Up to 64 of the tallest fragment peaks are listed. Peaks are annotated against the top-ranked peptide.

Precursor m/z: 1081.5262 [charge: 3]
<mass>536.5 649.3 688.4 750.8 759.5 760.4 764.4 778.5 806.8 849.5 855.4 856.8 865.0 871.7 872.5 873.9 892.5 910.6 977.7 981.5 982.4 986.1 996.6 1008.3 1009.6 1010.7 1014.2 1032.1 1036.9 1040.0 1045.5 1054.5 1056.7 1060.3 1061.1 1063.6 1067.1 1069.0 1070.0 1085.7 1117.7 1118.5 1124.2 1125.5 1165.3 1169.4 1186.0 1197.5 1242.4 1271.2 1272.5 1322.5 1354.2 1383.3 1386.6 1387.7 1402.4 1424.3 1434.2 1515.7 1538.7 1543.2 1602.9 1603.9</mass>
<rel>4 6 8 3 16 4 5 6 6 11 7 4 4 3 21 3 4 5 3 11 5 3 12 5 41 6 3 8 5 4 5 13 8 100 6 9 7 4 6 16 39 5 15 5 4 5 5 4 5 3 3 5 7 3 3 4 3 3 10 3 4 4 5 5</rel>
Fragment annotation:
649.3: y3 +LC(cam)K(tmt)
778.5: y4 +E
849.5: y5 +A
996.6: y6 +F
1125.5: y7 +E
1386.6: y9 +NM(ox)
1515.7: y10 +E
1069.0: y16^2
1117.7: y17^2 +P
1186.0: y18^2 +H
688.4: b5
759.5: b6 +A
872.5: b7 +I
1009.6: b8 +H
764.4: b13^2
986.1: b17^2
1124.2: b19^2 +M(ox)E
1197.5: b20^2 +F
1354.2: b23^2 +AEL
1434.2: b24^2 +C(cam)
1010.7: b8 isotope
Peptide matches:
  (tmt)-TSAAQAIHPGC(cam)GFLSENM(ox)EFAELC(cam)K(tmt), 99%
Modified residues: a TMT 6/10/11-plex tag on the N-terminus, carbamidomethylation on C11, oxidation on M18, carbamidomethylation on C24 and a TMT 6/10/11-plex tag on K25
Formula: C134[13C]8H222N34[15N]2O44S3
Error: -1.4 ppm
From protein: Methylcrotonoyl-CoA carboxylase subunit alpha, mitochondrial (MCCC1, Q96RQ3)
Protein positions: 119-143

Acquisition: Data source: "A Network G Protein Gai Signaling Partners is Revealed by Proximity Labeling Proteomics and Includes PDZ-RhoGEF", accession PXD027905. The sample under study is from Homo sapiens. The proteins had been digested by trypsin. MS2 spectra: CID, acquired on Orbitrap Fusion. Fragments were measured at unit resolution, so match them within 0.5 m/z.